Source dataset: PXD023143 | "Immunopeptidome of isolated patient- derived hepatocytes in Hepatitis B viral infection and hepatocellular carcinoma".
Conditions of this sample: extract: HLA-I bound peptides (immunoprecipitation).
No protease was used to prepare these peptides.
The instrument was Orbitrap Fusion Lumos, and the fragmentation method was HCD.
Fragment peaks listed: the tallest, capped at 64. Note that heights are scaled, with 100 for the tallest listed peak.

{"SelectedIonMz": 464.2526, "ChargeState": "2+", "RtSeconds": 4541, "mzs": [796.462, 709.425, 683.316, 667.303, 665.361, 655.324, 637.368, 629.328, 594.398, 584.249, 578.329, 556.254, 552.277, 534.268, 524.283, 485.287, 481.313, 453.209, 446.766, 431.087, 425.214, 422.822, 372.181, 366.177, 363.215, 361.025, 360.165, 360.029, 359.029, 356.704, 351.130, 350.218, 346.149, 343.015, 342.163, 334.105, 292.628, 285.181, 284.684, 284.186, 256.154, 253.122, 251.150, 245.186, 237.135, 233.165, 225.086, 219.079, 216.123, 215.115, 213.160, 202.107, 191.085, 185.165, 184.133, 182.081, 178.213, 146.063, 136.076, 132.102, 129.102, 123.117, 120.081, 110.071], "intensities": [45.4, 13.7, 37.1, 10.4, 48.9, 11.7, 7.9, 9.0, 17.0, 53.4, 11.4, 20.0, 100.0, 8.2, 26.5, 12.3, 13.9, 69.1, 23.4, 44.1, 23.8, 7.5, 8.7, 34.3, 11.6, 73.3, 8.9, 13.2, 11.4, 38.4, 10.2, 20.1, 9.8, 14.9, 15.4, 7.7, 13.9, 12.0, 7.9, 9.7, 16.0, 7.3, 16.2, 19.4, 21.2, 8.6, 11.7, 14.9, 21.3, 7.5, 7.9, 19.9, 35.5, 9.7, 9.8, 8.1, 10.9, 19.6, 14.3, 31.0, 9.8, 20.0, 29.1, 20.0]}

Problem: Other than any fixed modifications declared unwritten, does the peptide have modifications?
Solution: No modifications to list.

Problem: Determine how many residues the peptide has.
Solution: Residues: 8.

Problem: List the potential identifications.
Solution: MSDLHVLL (almost certain)

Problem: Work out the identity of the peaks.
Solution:
132.102 y1
245.186 y2
481.313 y4
594.398 y5
709.425 y6
796.462 y7
219.079 b2
334.105 b3
584.249 b5
292.628 b5^2
683.316 b6
342.163 b6^2
191.085 a2
556.254 a5
655.324 a6
350.218 internal LHV
366.177 internal DLH
453.209 internal SDLH
110.071 H immonium

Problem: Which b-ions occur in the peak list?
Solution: b2, b3, b5 and b6.

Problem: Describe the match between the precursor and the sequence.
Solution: The error is +1.2 ppm, given a calculated m/z of 464.2520.

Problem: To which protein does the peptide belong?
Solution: Factor VII-activating protease (HABP2, Q14520), residues 5 to 12.

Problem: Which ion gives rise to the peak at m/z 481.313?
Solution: m/z 481.313 = y4; the last 4 residues (HVLL), charge 1+.